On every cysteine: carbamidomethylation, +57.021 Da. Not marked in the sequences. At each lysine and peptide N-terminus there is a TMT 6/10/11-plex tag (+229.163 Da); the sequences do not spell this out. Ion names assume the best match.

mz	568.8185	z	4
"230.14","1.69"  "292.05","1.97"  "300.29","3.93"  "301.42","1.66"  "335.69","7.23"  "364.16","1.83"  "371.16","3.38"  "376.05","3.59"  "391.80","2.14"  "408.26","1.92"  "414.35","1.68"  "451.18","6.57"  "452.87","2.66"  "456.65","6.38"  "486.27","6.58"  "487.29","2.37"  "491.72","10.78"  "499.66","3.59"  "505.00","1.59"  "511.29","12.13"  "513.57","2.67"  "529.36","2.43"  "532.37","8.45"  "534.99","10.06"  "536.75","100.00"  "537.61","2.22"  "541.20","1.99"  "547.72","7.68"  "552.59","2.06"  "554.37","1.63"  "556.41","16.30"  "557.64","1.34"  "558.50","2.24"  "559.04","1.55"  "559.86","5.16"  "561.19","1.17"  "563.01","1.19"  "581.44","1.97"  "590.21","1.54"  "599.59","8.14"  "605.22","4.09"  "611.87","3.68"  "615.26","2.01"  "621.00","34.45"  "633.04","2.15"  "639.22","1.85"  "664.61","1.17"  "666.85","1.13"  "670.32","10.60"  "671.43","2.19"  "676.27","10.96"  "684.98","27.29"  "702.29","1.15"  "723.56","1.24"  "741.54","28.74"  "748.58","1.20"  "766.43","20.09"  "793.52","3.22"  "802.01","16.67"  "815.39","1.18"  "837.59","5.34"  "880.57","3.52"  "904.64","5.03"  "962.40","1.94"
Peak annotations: 513.57 y2 +HK, 391.80 y4^2 +RL, 556.41 y7^2 +EAE, 621.00 y8^2 +E, 684.98 y9^2 +Q, 766.43 y10^2 +Y, 802.01 y11^2 +A, 534.99 y11^3, 837.59 y12^2 +A, 486.27 b2 +QQ, 599.59 b3 +L, 670.32 b4 +A, 741.54 b5 +A, 904.64 b6 +Y, 880.57 b13^2, 676.27 y9-H2O^2 or y9-NH3^2, 487.29 b2 M+1, 671.43 b4 M+1
Peptide candidates:
1. QQLAAYQEEAERLHK (prob. 99%)
Modified residues: only the fixed ones
Formula: C94[13C]8H164N26[15N]2O30
Monoisotopic mass: 2271.2377 Da
Precursor error: +3.2 ppm
Intensity explained: 47%
Bonds covered: 9 of 14
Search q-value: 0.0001
Protein: Homer protein homolog 1 (Homer1, Q9Z2Y3)
Location: 225-239
Taxon: Mus musculus
Neutral mass: 2271.245 Da

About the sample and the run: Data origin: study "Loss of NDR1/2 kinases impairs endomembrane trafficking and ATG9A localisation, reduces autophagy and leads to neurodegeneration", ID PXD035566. Sample organism: Mus musculus. Conditions of this sample: strain: C57BL/6J background; material: hippocampus; time: postnatal day 20; extract: total proteome (phospho-enrichment flow-through), high-pH reversed-phase fraction; tmt mix: 5 control and 5 Ndr1/2 double knockout hippocampi; fraction: high-pH fraction 4. Proteins were digested with trypsin. Note that the data were acquired on Orbitrap Eclipse with CID fragmentation. Fragment tolerance: 0.5 m/z.